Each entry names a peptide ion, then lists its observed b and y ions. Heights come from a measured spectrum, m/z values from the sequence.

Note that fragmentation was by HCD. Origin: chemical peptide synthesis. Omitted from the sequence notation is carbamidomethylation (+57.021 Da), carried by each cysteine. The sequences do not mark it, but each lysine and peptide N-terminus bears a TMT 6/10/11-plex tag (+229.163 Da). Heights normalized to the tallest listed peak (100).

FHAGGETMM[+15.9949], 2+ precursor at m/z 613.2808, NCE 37
166.053:100 <y1>
297.094:30 <y2>
321.682:27 <b4²⁺>
350.192:42 <b5²⁺>
377.239:32 <b1>
398.141:2 <y3>
414.714:80 <b6²⁺>
465.238:42 <b7²⁺>
514.298:83 <b2>
530.758:3 <b8²⁺>
585.335:46 <b3>
642.356:24 <b4>
699.378:27 <b5>
828.420:53 <b6>
929.468:18 <b7>
1060.508:3 <b8>

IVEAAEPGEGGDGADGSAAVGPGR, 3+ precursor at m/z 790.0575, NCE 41
175.119:28 <y1>
232.140:3 <y2>
329.193:18 <y3>
343.254:53 <b1>
386.215:66 <y4>
442.323:35 <b2>
485.283:21 <y5>
556.320:21 <y6>
571.365:87 <b3>
627.357:17 <y7>
642.402:100 <b4>
713.440:95 <b5>
771.411:79 <y9>
842.482:92 <b6>
886.438:38 <y10>
957.475:9 <y11>
1014.496:36 <y12>
1125.599:8 <b9>
1129.523:8 <y13>
1186.545:6 <y14>
1243.566:16 <y15>
1429.630:4 <y17>
1526.683:3 <y18>

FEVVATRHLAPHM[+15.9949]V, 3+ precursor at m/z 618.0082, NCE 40
265.122:11 <y2>
377.239:4 <b1>
402.181:4 <y3>
499.233:3 <y4>
506.281:17 <b2>
516.806:20 <b7²⁺>
585.335:60 <b8²⁺>
605.350:17 <b3>
641.877:48 <b9²⁺>
677.396:100 <b10²⁺>
704.418:9 <b4>
725.922:10 <b11²⁺>
775.455:7 <b5>
794.451:6 <b12²⁺>
876.503:3 <b6>
1169.663:3 <b8>

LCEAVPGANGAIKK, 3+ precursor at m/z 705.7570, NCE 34
343.254:20 <b1>
367.270:3 <y2²⁺>
376.276:20 <y1>
423.812:4 <y3²⁺>
459.331:5 <y4²⁺>
487.842:13 <y5²⁺>
503.285:8 <b2>
544.863:7 <y6²⁺>
580.382:4 <y7²⁺>
608.893:4 <y8²⁺>
632.328:20 <b3>
657.419:100 <y9²⁺>
703.365:43 <b4>
706.953:10 <y10²⁺>
733.534:11 <y2>
742.472:12 <y11²⁺>
802.433:56 <b5>
806.993:3 <y12²⁺>
846.618:7 <y3>
870.498:7 <b13²⁺>
887.008:11 <y13²⁺>
956.507:3 <b7>
1027.544:2 <b8>
1088.719:2 <y6>
1313.831:13 <y9>

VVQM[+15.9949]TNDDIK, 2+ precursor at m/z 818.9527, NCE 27
329.239:67 <b1>
376.276:33 <y1>
428.307:33 <b2>
489.360:100 <y2>
604.387:33 <y3>

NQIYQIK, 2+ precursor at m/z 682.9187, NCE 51
344.213:100 <b1>
376.276:27 <y1>
472.272:94 <b2>
489.360:10 <y2>
585.356:22 <b3>
617.418:3 <y3>
748.419:8 <b4>
780.482:2 <y4>
876.478:2 <b5>

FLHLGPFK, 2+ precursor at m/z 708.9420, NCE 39
376.276:53 <y1>
377.239:61 <b1>
464.284:6 <y6²⁺>
490.323:58 <b2>
523.344:5 <y2>
620.397:37 <y3>
627.382:69 <b3>
677.418:100 <y4>
740.466:25 <b4>
790.502:49 <y5>
797.487:16 <b5>
927.561:31 <y6>
1040.645:10 <y7>

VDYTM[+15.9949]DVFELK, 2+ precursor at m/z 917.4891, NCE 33
329.239:42 <b1>
376.276:69 <y1>
444.266:100 <b2>
489.360:51 <y2>
607.329:21 <b3>
618.402:26 <y3>
708.377:19 <b4>
765.471:26 <y4>
864.539:46 <y5>
970.439:21 <b6>
979.566:11 <y6>
1069.507:5 <b7>
1227.649:4 <y8>
1345.618:6 <b9>
1390.713:4 <y9>
1458.702:4 <b10>
1505.740:4 <y10>

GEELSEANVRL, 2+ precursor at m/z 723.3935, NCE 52
132.102:2 <y1>
287.192:32 <b1>
288.203:13 <y2>
387.271:4 <y3>
416.234:55 <b2>
501.314:2 <y4>
545.277:100 <b3>
572.352:7 <y5>
658.361:33 <b4>
701.394:3 <y6>
745.393:25 <b5>
788.426:7 <y7>
874.436:18 <b6>
901.510:1 <y8>
945.473:4 <b7>
1059.516:2 <b8>

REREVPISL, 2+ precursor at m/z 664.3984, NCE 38
132.102:19 <y1>
219.134:68 <y2>
386.271:38 <b1>
400.732:94 <b4²⁺>
429.271:66 <y4>
450.267:77 <b5²⁺>
498.793:81 <b6²⁺>
515.314:25 <b2>
528.339:17 <y5>
555.335:96 <b7²⁺>
598.851:100 <b8²⁺>
671.415:30 <b3>
800.458:13 <b4>
813.483:38 <y7>
899.526:15 <b5>
942.525:43 <y8>
1109.663:6 <b7>

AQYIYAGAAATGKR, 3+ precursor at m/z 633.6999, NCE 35
301.207:67 <b1>
429.266:67 <b2>
516.312:17 <y9²⁺>
592.329:100 <b3>
597.843:50 <y10²⁺>
654.385:33 <y11²⁺>
705.413:83 <b4>
735.917:33 <y12²⁺>
799.946:50 <y13²⁺>
832.520:17 <y6>
1031.616:17 <y9>
1194.679:33 <y10>